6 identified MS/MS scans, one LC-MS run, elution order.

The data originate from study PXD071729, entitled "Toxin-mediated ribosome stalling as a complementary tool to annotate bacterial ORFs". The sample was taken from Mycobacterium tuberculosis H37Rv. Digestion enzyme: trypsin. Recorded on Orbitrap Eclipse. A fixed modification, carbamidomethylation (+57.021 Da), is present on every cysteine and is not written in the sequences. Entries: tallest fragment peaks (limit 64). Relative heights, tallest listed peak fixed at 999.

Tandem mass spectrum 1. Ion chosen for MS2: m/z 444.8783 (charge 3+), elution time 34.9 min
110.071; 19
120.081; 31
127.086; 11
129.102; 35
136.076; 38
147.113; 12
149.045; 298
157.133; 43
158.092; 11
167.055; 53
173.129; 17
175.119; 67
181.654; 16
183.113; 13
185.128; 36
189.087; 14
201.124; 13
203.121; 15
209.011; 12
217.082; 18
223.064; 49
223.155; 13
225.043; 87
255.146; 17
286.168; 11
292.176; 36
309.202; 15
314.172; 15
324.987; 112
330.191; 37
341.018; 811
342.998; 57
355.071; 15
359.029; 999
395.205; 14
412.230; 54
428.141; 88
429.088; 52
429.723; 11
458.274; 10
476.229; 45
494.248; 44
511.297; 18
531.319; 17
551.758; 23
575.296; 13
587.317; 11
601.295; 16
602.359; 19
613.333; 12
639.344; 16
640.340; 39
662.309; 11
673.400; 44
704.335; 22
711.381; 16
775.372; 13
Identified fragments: 175.119: y1 +R, 458.274: y4 +SVP, 587.317: y5 +E, 429.723: y7^2 +RD, 494.248: y8^2 +E, 551.758: y9^2 +D, 601.295: y10^2 +V, 158.092: y1-NH3, 255.146: y2-NH3, 203.121: a2
Sequence: MVDERDESVPR - 90%
Elemental formula: C53H89N17O21S; Precursor mass error: -0.7 ppm; Share of listed intensity explained: 6%; Backbone bonds with an ion: 7 of 10; From protein: DNA ligase A (ligA, P9WNV1); Protein positions: 600-610

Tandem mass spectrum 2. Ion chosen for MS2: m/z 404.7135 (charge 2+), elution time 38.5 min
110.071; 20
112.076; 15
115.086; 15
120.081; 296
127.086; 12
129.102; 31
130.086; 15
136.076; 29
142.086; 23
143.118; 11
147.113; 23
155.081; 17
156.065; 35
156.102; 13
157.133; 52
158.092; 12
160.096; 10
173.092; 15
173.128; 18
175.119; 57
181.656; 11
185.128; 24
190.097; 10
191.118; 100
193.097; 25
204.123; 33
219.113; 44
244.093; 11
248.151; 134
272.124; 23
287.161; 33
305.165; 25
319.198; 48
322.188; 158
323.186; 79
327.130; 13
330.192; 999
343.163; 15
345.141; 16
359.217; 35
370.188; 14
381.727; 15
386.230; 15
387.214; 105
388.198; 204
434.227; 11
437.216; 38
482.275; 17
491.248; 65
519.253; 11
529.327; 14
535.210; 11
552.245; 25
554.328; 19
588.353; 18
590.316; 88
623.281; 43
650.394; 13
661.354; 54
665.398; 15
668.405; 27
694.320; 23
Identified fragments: 147.113: y1 +K, 319.198: y3 +AT, 434.227: y4 +D, 491.248: y5 +G, 590.316: y6 +V, 661.354: y7 +A, 219.113: b2 +FA, 129.102: y1-H2O, 130.086: y1-NH3, 191.118: a2, 244.093: int(GDA), 272.124: int(VGD), 343.163: int(AVGD), 345.141: int(GDAT), 120.081: imm. F
Sequence: FAVGDATK - 99%
Elemental formula: C36H57N9O12; Precursor mass error: -0.3 ppm; Share of listed intensity explained: 25%; Backbone bonds with an ion: 6 of 7; From protein: Transferase (Rv1377c, P71805); Protein positions: 96-103
Likely interfering peptide: LAADDFR (2+), giving 175.119: y1, 185.128: b2, 322.188: y2, 437.216: y3, 552.245: y4, 623.281: y5, 694.320: y6

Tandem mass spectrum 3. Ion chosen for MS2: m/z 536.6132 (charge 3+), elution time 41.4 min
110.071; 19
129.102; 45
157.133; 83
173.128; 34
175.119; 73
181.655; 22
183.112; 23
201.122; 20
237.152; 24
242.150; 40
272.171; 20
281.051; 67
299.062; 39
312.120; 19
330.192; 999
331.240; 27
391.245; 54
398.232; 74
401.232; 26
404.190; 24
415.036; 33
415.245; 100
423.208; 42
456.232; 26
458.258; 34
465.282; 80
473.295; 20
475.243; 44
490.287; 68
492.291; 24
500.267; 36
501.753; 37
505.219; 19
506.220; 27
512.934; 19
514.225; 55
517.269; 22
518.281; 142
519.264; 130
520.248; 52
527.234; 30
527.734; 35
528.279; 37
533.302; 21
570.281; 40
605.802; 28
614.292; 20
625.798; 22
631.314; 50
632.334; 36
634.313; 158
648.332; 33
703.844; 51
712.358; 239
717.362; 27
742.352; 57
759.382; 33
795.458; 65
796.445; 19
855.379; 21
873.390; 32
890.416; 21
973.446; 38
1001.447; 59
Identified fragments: 175.119: y1 +R, 473.295: y4 +AAR, 237.152: y4^2, 717.362: y6 +ED, 501.753: y9^2 +AVD, 570.281: y10^2 +H, 605.802: y11^2 +A, 634.313: y12^2 +G, 456.232: y13^3 +V, 712.358: y14^2 +G, 475.243: y14^3, 512.934: y15^3 +L, 242.150: b3 +ALG, 625.798: y12-NH3^2, 703.844: y14-NH3^2, 157.133: a2, 110.071: imm. H
Sequence: ALGVGAHAVDEDAARR - 99%
Elemental formula: C66H110N24O23; Precursor mass error: +0.1 ppm; Share of listed intensity explained: 24%; Backbone bonds with an ion: 10 of 15; From protein: Probable short-chain type dehydrogenase/reductase (fabG5, I6YEB6); Protein positions: 56-71

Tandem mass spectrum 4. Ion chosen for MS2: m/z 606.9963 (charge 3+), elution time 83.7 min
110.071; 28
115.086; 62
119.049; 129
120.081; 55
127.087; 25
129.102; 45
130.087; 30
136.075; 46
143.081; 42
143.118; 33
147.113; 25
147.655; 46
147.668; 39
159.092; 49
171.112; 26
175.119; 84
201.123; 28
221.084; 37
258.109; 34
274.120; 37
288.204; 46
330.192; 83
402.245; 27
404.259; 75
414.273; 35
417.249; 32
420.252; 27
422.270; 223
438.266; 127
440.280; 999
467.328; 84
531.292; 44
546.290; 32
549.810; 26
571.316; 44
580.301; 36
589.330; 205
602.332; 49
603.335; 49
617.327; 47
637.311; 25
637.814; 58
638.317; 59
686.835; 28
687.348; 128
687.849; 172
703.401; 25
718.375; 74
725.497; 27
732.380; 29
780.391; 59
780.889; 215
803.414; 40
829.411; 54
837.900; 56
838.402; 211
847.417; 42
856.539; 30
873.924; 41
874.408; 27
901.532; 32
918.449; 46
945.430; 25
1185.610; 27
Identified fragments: 175.119: y1 +R, 288.204: y2 +I, 417.249: y3 +E, 546.290: y4 +E, 617.327: y5 +A, 718.375: y6 +T, 847.417: y7 +E, 918.449: y8 +A, 1185.610: y11 +PGL, 171.112: b2 +VA, 901.532: b9, 829.411: y7-H2O, 143.118: a2, 110.071: imm. H
Sequence: VAVVHQPGLAETAEEIR - 90%
Elemental formula: C79H131N23O26; Precursor mass error: +1.9 ppm; Share of listed intensity explained: 13%; Backbone bonds with an ion: 10 of 16; From protein: 3-dehydroquinate synthase (aroB, P9WPX9); Protein positions: 40-56

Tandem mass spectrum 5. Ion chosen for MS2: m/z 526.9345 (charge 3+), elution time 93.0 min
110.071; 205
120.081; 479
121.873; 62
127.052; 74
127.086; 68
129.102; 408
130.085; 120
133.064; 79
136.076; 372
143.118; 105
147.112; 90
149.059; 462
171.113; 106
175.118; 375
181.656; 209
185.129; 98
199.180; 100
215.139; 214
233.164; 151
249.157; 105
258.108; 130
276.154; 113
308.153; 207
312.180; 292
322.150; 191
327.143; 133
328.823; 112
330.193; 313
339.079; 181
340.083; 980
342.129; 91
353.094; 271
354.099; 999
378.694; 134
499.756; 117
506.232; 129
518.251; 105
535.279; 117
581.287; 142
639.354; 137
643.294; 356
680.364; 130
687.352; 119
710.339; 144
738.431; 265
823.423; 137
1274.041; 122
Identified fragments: 147.112: y1 +K, 581.287: y5, 710.339: y6 +E, 823.423: y7 +I, 506.232: b4, 643.294: b5 +H, 322.150: b5^2, 378.694: b6^2 +L, 499.756: b8^2 +IE, 535.279: b9^2 +A, 129.102: y1-H2O, 130.085: y1-NH3, 110.071: imm. H, 136.076: imm. Y
Sequence: YRADHLIEAYEAK - 99%
Elemental formula: C71H107N19O22; Precursor mass error: -1.4 ppm; Share of listed intensity explained: 26%; Backbone bonds with an ion: 7 of 12; From protein: Glycine--tRNA ligase (glyQS, P9WFV7); Protein positions: 101-113

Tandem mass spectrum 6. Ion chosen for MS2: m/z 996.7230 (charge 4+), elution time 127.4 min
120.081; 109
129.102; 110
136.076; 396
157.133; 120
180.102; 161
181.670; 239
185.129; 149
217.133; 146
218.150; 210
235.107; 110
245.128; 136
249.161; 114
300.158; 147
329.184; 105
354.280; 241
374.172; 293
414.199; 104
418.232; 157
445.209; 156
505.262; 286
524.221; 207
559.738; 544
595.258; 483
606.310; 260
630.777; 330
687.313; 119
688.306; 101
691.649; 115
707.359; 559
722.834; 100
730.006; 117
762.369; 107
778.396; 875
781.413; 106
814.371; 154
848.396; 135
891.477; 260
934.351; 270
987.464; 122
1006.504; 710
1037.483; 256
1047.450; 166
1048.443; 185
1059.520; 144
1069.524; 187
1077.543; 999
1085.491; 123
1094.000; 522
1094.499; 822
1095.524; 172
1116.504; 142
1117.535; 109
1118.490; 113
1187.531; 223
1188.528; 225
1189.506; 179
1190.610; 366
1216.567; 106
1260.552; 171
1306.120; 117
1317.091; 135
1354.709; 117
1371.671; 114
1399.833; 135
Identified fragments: 218.150: y2 +AK, 418.232: y4 +AE, 505.262: y5 +S, 606.310: y6 +T, 707.359: y7 +T, 778.396: y8 +A, 891.477: y9 +I, 1006.504: y10 +D, 1077.543: y11 +A, 1190.610: y12 +L, 1306.120: y24^2, 934.351: b8, 1189.506: b11 +IAA, 1260.552: b12 +A, 1094.000: b20^2, 129.102: y1-H2O, 329.184: y3-H2O, 1059.520: y11-H2O, 1085.491: b20-NH3^2, 157.133: int(AI-CO), 185.129: int(AI), 217.133: int(PF-CO), 235.107: int(AY), 245.128: int(PF), 300.158: int(DAI), 374.172: int(PFE), 445.209: int(PFEA), 120.081: imm. F, 136.076: imm. Y, 1094.499: b20^2 isotope
Sequence: LM[Oxidation]DENEDAIAAALAEDLDRNPFEAYLADIATTSAEAK - 90%
Elemental formula: C170H267N43O65S; Precursor mass error: -0.0 ppm; Share of listed intensity explained: 60%; Backbone bonds with an ion: 15 of 36; From protein: Aldehyde dehydrogenase (Rv0147, P96824); Protein positions: 80-116